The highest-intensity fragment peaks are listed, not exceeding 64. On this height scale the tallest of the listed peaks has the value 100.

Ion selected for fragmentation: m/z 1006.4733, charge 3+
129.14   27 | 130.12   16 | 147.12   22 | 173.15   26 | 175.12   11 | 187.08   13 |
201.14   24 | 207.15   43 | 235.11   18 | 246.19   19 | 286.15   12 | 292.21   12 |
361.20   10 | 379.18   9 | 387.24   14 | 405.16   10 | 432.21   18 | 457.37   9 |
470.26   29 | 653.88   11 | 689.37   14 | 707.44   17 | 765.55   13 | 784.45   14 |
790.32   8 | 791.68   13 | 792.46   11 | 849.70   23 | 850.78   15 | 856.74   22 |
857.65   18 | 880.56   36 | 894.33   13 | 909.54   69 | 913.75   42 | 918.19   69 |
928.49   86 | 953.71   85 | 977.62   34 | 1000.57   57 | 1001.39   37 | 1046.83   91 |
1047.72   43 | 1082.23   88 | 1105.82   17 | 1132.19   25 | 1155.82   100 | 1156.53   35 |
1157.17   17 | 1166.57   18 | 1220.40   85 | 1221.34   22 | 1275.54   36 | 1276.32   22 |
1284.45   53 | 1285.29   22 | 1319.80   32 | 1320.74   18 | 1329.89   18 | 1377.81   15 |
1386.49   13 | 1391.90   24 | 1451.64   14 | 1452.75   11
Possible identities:
  SFGSAQEFAWAHDSSEYAIRESNSIVK with an M+1 precursor (prob. 80%)
  something else (prob. 20%)
Measured neutral mass: 3016.398 Da (M+1 peak)
Assignments:
y1 147.12
y2 246.19
y15++ 849.70
y16++ 918.19
y17++ 953.71
y18++ 1046.83
y19++ 1082.23
y20++ 1155.82
y21++ 1220.40
y22++ 1284.45
y22+++ 856.74
y23++ 1319.80
y23+++ 880.56
y25++ 1391.90
y25+++ 928.49
b2 235.11
b3 292.21
b4 379.18
b7 707.44
b24++ 1329.89
b25++ 1386.49
y1-H2O 129.14
b4-H2O 361.20
b5-H2O 432.21
b7-H2O 689.37
a2 207.15
b18-H2O++ or y26+++ 977.62
prec-H2O+++ 1000.57

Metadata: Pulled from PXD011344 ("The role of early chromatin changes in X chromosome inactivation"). Taxon: Mus musculus. Sample details: strain: TX1072 female embryonic stem cell line or derived clone; material: embryonic stem cell nuclear extract; extract: anti-FLAG immunoprecipitation, on-bead digest. Protease for the digest: trypsin. Run on Orbitrap Fusion, fragmented with HCD. Low-resolution MS/MS; allow 0.5 m/z on fragment masses.